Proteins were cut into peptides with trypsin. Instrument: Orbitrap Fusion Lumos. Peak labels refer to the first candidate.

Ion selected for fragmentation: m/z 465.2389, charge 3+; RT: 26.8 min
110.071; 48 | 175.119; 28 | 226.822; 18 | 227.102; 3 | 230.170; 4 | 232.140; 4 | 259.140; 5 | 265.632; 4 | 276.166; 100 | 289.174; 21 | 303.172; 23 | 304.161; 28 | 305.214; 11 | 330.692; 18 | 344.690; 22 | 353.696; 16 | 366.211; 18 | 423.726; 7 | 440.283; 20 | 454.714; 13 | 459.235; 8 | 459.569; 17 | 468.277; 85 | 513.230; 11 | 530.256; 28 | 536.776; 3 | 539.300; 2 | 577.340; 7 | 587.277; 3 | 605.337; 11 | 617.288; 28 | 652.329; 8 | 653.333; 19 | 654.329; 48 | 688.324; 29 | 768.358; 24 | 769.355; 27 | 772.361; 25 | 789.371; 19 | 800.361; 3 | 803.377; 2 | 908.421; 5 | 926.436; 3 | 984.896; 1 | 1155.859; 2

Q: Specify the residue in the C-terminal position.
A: R = arginine.

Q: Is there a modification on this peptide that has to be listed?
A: Yes. Modification entry: a TMTpro tag on the N-terminus.

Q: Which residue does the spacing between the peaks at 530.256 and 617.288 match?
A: The gap equals 87.032 and corresponds to serine (S), which has a residue mass of 87.032.

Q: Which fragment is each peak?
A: 175.119 y(1), 304.161 y(2), 530.256 y(4), 265.632 y(4)²⁺, 617.288 y(5), 688.324 y(6), 789.371 y(7), 926.436 y(8), 468.277 b(1), 605.337 b(2), 303.172 b(2)²⁺, 353.696 b(3)²⁺, 513.230 y(4)-NH3, 908.421 y(8)-H2O, 454.714 y(8)-H2O²⁺, 344.690 b(3)-H2O²⁺, 423.726 b(5)-H2O²⁺, 536.776 b(7)-H2O²⁺, 440.283 a(1), 577.340 a(2), 459.235 precursor-H2O³⁺, 227.102 int(PE), 110.071 H immonium, 305.214 tag ion

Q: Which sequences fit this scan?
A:
* (tmtpro)-YHTASPEER (0.99)

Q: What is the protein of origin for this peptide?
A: Putative hydrolase (Bd0407, Q6MQQ3), residues 373 to 381.

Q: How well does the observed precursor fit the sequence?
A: The calculated m/z equals 465.2392; accordingly, the error equals -0.7 ppm.

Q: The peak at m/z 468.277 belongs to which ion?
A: You are looking at b(1) at m/z 468.277, which corresponds to the first residue (Y), charge 1+.